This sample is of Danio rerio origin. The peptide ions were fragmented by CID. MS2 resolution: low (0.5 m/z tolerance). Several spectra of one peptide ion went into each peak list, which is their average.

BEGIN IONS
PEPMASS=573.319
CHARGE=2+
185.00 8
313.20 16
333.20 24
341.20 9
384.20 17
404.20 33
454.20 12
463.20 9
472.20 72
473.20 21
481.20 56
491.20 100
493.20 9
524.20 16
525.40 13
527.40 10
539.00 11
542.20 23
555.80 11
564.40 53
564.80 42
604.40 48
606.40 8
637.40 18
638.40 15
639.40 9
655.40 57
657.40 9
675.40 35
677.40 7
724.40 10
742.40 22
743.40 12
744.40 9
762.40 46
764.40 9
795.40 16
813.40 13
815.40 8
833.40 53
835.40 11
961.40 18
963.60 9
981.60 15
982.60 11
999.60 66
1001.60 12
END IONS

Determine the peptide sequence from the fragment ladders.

A precursor at m/z 573.319 with charge 2+ means a neutral mass of 1144.623 Da.

The y ladder begins at 19.018 (water plus a proton) and is read from the C-terminus:
y2 333.20: +314.18 = a gap that may be K/Q + W (this step gives no order)
y3 404.20: +71.00 = A
y4 491.20: +87.00 = S
y5 604.40: +113.20 = L/I
y6 675.40: +71.00 = A
y7 762.40: +87.00 = S
y8 833.40: +71.00 = A
y9 961.40: +128.00 = K/Q
Remainder from the last y ion to MH+: 184.23 = a gap that may be A + L/I, or P + S (this step gives no order)

b series, N-terminal end first, starting from the mass of a proton (1.007):
b2 185.00: +183.99 = a gap that may be A + L/I, or P + S (this step gives no order)
b3 313.20: +128.20 = K/Q
b4 384.20: +71.00 = A
b6 542.20: +158.00 = a gap that may be A + S, or G + T (this step gives no order)
b7 655.40: +113.20 = L/I
b8 742.40: +87.00 = S
b9 813.40: +71.00 = A
b10 999.60: +186.20 = W
From the last b ion to the whole peptide (MH+, less water): 128.02 = K/Q

From these steps alone: [183.99](K/Q)ASALSAW(K/Q). L = Leu or Ile.

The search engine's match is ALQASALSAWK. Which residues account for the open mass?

Gap 183.99 -> AL (184.121)
Whole peptide: calculated 1144.624 Da, measured 1144.623.

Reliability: secure, 99%
Annotation:
185.00 → b2
313.20 → b3
333.20 → y2
384.20 → b4
404.20 → y3
454.20 → b5-17
481.20 → y9(2+)
491.20 → y4
524.20 → b6-18
542.20 → b6
564.40 → precursor-18(2+)
604.40 → y5
637.40 → b7-18
655.40 → b7
657.40 → y6-18
675.40 → y6
724.40 → b8-18
742.40 → b8
743.40 → b8 13C
762.40 → y7
795.40 → b9-18
813.40 → b9
815.40 → y8-18
833.40 → y8
961.40 → y9
981.60 → b10-18
982.60 → b10-18 13C
999.60 → b10